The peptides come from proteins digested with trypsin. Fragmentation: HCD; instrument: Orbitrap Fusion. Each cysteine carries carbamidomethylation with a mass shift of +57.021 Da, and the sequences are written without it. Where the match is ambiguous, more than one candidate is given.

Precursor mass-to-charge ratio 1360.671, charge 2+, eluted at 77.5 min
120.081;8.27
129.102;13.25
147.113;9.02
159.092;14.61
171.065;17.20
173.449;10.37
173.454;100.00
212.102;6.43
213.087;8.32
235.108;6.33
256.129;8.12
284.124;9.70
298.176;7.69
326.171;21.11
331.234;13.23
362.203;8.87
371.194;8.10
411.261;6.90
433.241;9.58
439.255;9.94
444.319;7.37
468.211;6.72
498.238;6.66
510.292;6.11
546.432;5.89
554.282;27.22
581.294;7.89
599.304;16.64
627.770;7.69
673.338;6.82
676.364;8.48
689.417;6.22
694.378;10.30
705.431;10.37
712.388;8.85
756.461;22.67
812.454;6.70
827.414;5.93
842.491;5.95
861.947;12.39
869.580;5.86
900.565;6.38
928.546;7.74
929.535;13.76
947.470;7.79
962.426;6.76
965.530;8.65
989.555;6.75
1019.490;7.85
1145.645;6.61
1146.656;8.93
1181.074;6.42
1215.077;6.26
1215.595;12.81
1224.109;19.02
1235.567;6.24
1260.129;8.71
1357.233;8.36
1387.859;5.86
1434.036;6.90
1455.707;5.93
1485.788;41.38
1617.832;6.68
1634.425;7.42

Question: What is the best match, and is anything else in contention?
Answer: TTAPDLIDYNMPENGVFHNFILAK
Match confidence: 99%

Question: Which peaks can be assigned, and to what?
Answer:
imm. F	120.081
y1-H2O	129.102
y1	147.113
b3-H2O	256.129
internal-APD	284.124
internal-PDL	326.171
y3	331.234
b4	371.194
internal-PDLI	439.255
y4	444.319
b5-H2O	468.211
internal-PDLID	554.282
b6-H2O	581.294
b6	599.304
b7-H2O	694.378
y6	705.431
b7	712.388
b8	827.414
y7	842.491
y16^2+	947.470
y8	989.555
y10	1145.645
y10 M+1	1146.656
y21-NH3^2+	1215.595
y21^2+	1224.109
b11	1235.567
y13	1485.788